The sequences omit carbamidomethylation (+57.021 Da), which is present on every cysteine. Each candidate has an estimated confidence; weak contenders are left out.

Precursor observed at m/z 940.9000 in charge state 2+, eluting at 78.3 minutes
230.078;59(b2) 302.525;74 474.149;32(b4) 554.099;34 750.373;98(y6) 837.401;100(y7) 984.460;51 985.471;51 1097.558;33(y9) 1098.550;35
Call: NDEDM(+15.99)YLFSPYDVEK - 90%
Mods: oxidation on M5
Formula: C83H117N17O31S
Theoretical neutral mass: 1879.7822 Da
Matched intensity: 57%
Bond coverage: 5 of 14
Neutral mass: 1879.785 Da

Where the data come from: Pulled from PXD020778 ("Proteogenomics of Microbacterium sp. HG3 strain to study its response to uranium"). The specimen is from Microbacterium sp. Experimental condition: strain: HG3. The digesting enzyme was trypsin. The experiment used Q Exactive HF as its mass spectrometer.